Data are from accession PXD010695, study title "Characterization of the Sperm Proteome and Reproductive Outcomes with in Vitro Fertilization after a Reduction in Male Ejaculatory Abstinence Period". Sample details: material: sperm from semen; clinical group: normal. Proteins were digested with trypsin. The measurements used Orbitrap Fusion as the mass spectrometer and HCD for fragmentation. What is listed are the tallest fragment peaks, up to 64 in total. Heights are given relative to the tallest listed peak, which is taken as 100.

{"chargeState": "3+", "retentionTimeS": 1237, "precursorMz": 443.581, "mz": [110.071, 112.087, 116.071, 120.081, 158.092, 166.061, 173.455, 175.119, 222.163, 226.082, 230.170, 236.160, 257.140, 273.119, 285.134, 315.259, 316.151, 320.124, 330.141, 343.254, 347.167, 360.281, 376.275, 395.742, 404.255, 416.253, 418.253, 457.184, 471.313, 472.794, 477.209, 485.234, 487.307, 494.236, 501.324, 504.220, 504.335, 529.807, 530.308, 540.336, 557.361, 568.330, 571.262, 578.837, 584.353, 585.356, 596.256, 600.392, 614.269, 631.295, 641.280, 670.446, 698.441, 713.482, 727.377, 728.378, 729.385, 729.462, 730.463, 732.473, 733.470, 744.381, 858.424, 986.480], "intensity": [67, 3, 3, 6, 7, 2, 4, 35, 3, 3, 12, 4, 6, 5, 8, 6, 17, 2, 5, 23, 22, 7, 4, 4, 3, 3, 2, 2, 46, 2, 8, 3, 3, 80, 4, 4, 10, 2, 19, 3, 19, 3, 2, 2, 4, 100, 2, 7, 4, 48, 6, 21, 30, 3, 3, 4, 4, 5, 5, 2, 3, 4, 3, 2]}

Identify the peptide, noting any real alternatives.
(tmt)-IQNIHFGDR (firm)

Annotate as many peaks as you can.
y(1): 175.12
y(3): 347.17
y(4): 494.24
y(5): 631.30
y(5)(2+): 316.15
y(6): 744.38
y(7): 858.42
y(8): 986.48
b(1): 343.25
b(2): 471.31
b(3): 585.36
b(4): 698.44
b(5)(2+): 418.25
y(1)-17: 158.09
y(2)-17: 273.12
y(3)-17: 330.14
y(4)-17: 477.21
y(5)-17: 614.27
y(8)-17(2+): 485.23
b(3)-17: 568.33
a(1): 315.26
a(3): 557.36
a(4): 670.45
int(HF-28): 257.14
int(HF): 285.13
int(FGD): 320.12
int(HFGD): 457.18
imm(H): 110.07
imm(R-17): 112.09
imm(F): 120.08
tag ion: 230.17

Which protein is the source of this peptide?
BPI fold-containing family A member 3 (BPIFA3, Q9BQP9), residues 57 to 65.

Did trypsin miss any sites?
There are none.

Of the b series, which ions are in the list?
b1, b2, b3, b4 and b5.